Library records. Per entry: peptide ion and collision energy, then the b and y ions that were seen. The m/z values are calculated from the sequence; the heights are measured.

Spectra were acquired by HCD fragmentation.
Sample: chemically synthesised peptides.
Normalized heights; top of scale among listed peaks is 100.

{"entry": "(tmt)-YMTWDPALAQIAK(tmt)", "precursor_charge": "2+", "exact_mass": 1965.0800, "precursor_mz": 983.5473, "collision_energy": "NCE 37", "mz": [926.428, 376.276, 1040.667, 447.313, 393.234, 524.274, 625.322, 759.493, 560.397, 688.456, 811.401, 872.577, 1094.518, 1207.602, 1278.639], "int": [100.0, 83.0, 57.0, 53.0, 49.0, 36.0, 33.0, 25.0, 23.0, 18.0, 11.0, 9.0, 8.0, 7.0, 5.0], "ann": ["b5", "y1", "y8", "y2", "b1", "b2", "b3", "y5", "y3", "y4", "b4", "y6", "b7", "b8", "b9"]}

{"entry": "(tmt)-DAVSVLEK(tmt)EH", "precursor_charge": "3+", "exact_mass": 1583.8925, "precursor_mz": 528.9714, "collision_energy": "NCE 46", "mz": [156.077, 345.197, 602.335, 416.234, 515.303, 701.403, 771.420, 642.377, 285.119, 650.897, 814.487, 884.504, 943.530, 442.756], "int": [100.0, 45.0, 34.0, 30.0, 27.0, 11.0, 5.0, 4.0, 3.0, 3.0, 3.0, 3.0, 2.0, 1.0], "ann": ["y1", "b1", "b4", "b2", "b3", "b5", "y4", "y3", "y2", "b8++", "b6", "y5", "b7", "y5++"]}

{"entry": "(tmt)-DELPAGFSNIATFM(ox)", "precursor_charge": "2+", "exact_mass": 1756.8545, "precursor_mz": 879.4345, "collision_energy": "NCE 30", "mz": [313.122, 166.053, 587.324, 1160.578, 1344.700, 1273.663, 414.169, 812.435, 959.504, 755.414, 485.206, 1445.747, 474.240, 1046.536, 345.197, 598.291, 684.377], "int": [100.0, 92.0, 75.0, 63.0, 51.0, 49.0, 39.0, 39.0, 39.0, 29.0, 24.0, 19.0, 18.0, 17.0, 6.0, 4.0, 4.0], "ann": ["y2", "y1", "b3", "b9", "b11", "b10", "y3", "b6", "b7", "b5", "y4", "b12", "b2", "b8", "b1", "y5", "b4"]}

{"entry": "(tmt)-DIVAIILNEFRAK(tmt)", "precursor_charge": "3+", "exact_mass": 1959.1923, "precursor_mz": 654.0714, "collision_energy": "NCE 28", "mz": [375.745, 808.508, 741.471, 751.966, 854.555, 345.197, 702.432, 628.387, 447.313, 1210.724, 458.281, 557.350, 757.451, 967.639, 610.372, 666.914, 376.276, 553.830, 993.568, 1106.652, 792.969, 440.266, 750.482, 1219.736, 1403.857, 1081.682, 302.211, 1332.820], "int": [100.0, 51.0, 48.0, 46.0, 37.0, 35.0, 34.0, 32.0, 27.0, 25.0, 21.0, 21.0, 17.0, 14.0, 12.0, 11.0, 8.0, 8.0, 8.0, 8.0, 7.0, 5.0, 4.0, 4.0, 4.0, 3.0, 2.0, 2.0], "ann": ["y4++", "y12++", "b5", "y11++", "b6", "b1", "y10++", "b4", "y2", "b9", "b2", "b3", "b11++", "b7", "y8++", "y9++", "y1", "y7++", "y6", "y7", "b12++", "y5++", "y4", "y8", "y10", "b8", "y3++", "y9"]}

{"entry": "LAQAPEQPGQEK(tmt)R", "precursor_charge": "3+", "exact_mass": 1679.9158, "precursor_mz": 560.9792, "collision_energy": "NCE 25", "mz": [649.357, 684.875, 313.187, 748.905, 384.224, 472.280, 185.128, 784.423, 536.309, 600.830], "int": [100.0, 40.0, 16.0, 16.0, 10.0, 9.0, 7.0, 6.0, 4.0, 2.0], "ann": ["y9++", "y10++", "b3", "y11++", "b4", "y6++", "b2", "y12++", "y7++", "y8++"]}

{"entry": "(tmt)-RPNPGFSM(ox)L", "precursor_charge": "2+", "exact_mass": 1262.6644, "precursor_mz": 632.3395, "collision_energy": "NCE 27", "mz": [566.792, 386.271, 667.312, 597.367, 493.274, 449.758, 898.510, 366.169, 279.137, 985.542, 878.408, 376.224, 751.441, 132.102, 347.714, 513.238], "int": [100.0, 48.0, 47.0, 45.0, 42.0, 28.0, 27.0, 24.0, 22.0, 20.0, 17.0, 9.0, 9.0, 4.0, 4.0, 4.0], "ann": ["b8++", "b1", "y6", "b3", "b7++", "b6++", "b6", "y3", "y2", "b7", "y8", "b5++", "b5", "y1", "b4++", "y4"]}

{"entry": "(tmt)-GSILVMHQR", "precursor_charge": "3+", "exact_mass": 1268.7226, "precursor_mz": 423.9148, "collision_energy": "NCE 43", "mz": [374.224, 487.308, 600.392, 175.119, 571.277, 440.236, 303.178, 287.192, 670.345, 220.622, 699.460, 783.429], "int": [100.0, 76.0, 31.0, 26.0, 25.0, 22.0, 18.0, 13.0, 11.0, 8.0, 3.0, 2.0], "ann": ["b2", "b3", "b4", "y1", "y4", "y3", "y2", "b1", "y5", "y3++", "b5", "y6"]}

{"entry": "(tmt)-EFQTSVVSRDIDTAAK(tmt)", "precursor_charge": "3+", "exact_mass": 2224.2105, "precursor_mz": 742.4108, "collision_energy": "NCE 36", "mz": [803.917, 619.398, 376.276, 689.862, 934.010, 359.213, 734.425, 921.488, 447.313, 822.419, 518.350, 1020.556, 634.340, 847.509, 860.476, 962.536, 632.348, 702.406, 735.387, 796.446, 506.281, 746.404, 925.478, 889.960, 745.922, 854.441, 1107.588, 652.872, 559.822, 603.338, 1378.716, 1606.827], "int": [100.0, 79.0, 38.0, 31.0, 29.0, 28.0, 25.0, 24.0, 22.0, 19.0, 17.0, 17.0, 14.0, 14.0, 12.0, 12.0, 11.0, 11.0, 11.0, 11.0, 10.0, 10.0, 9.0, 8.0, 7.0, 6.0, 5.0, 4.0, 2.0, 2.0, 2.0, 2.0], "ann": ["b12++", "y4", "y1", "b10++", "y15++", "b1", "y5", "b6", "y2", "b5", "y3", "b7", "b3", "y6", "y14++", "y7", "b9++", "y11++", "b4", "y13++", "b2", "b11++", "b15++", "b14++", "y12++", "b13++", "b8", "y10++", "y8++", "y9++", "b10", "b12"]}